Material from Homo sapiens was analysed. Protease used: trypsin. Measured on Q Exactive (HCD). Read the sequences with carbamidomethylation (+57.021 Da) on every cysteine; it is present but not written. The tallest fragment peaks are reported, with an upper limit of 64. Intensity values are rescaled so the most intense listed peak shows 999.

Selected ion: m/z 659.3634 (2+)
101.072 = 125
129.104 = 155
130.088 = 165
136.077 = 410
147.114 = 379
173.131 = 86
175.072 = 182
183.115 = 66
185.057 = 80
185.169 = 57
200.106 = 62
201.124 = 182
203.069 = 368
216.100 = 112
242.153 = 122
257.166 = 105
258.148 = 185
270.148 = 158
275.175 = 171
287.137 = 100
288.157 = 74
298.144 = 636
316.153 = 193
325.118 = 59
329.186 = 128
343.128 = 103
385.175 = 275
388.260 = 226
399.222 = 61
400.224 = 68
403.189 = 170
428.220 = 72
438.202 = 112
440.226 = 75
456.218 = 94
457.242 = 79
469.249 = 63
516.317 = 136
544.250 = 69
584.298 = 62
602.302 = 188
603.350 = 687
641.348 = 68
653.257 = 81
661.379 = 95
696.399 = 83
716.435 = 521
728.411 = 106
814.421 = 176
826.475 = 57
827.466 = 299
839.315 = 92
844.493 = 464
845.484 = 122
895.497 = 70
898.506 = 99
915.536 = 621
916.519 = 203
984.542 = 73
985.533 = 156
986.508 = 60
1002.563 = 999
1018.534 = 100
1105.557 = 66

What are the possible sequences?
DSLSAQLSQLQK
Certainty: 0.99

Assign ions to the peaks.
1002.563 = y_9, 603.350 = y_5, 298.144 = b_3-H2O, 915.536 = y_8, 716.435 = y_6, 844.493 = y_7, 147.114 = y_1, 203.069 = b_2, 827.466 = y_7-NH3, 385.175 = b_4-H2O, 388.260 = y_3, 316.153 = b_3, 258.148 = y_2-NH3, 201.124 = internal-SL, 175.072 = a_2, 275.175 = y_2, 403.189 = b_4, 130.088 = y_1-NH3, 985.533 = y_9-NH3, 129.104 = y_1-H2O, 516.317 = y_4, 329.186 = internal-QLS, 101.072 = imm(Q), 242.153 = internal-QL, 216.100 = internal-SQ, 257.166 = y_2-H2O, 287.137 = internal-SAQ, 898.506 = y_8-NH3, 456.218 = b_5-H2O, 173.131 = internal-SL-CO, 185.057 = b_2-H2O, 457.242 = internal-QLSQ, 288.157 = a_3, 984.542 = y_9-H2O, 400.224 = internal-LSAQ, 183.115 = internal-SL-H2O, 200.106 = internal-AQ, 826.475 = y_7-H2O

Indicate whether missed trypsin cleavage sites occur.
The peptide contains none.

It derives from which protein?
Prelamin-A/C (LMNA, P02545), residues 300 to 311.